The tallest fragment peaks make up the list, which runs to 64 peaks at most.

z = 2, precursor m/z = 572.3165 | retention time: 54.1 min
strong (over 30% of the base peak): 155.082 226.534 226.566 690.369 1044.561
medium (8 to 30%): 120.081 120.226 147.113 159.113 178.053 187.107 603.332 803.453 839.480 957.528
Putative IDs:
- VSGPLSVDELK (0.99)
Chemical formula: C50H86N12O18
Precursor error: +0.1 ppm
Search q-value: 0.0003
Taxon: Fervidobacterium gondwanense
Measured neutral mass: 1142.618 Da
Explained peaks: 147.113 [y1], 155.082 [internal-GP], 159.113 [a2], 187.107 [b2], 603.332 [y5], 690.369 [y6], 803.453 [y7], 957.528 [y9], 1044.561 [y10]

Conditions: Sample organism: Fervidobacterium gondwanense DSM 13020. The digest was prepared with trypsin. Instrument used: Orbitrap Exploris 480.